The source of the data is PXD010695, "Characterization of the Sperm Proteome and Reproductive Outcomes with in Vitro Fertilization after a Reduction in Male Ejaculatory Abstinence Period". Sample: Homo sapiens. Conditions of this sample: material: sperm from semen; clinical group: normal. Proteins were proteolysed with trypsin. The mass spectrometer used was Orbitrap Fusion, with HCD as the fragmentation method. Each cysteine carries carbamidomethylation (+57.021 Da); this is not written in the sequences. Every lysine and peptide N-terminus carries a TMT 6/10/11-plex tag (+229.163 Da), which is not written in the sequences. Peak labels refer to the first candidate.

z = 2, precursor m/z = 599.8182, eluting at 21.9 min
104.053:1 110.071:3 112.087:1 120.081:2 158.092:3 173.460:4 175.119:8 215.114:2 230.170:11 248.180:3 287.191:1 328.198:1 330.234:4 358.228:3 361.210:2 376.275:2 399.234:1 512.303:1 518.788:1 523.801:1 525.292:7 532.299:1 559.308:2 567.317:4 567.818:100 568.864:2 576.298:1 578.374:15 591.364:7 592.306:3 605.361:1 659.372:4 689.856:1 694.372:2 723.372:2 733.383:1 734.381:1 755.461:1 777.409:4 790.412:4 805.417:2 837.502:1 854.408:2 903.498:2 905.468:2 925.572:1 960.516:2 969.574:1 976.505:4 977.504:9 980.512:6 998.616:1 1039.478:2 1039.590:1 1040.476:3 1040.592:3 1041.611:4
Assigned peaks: imm. M (104.05) | imm. R-NH3 (112.09) | imm. F (120.08) | y1-NH3 (158.09) | y1 (175.12) | y2-NH3 (215.11) | whole tag (230.17) | y3-NH3 (328.20) | a1 (330.23) | b1 (358.23) | b3-CH4SO (512.30) | p-CH4SO++ (567.82) | b3 (576.30) | b4-CH4SO (659.37) | y6 (694.37) | b4 (723.37) | y7-CH4SO (777.41) | b5-CH4SO (790.41) | b5 (854.41) | b6-CH4SO (903.50) | b7-CH4SO (960.52)
Putative peptide: QM[+15.9949]AFMLGR
How sure: fairly high, 90%
Other candidates: none found
Modified residues: oxidation on M2 | Precursor error: +1.4 ppm | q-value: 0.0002 | From protein: 26S proteasome non-ATPase regulatory subunit 2 (PSMD2, Q13200) | Location: 293-300 | Precursor neutral mass: 1197.622 Da | Stretches of unproven order: L6-G7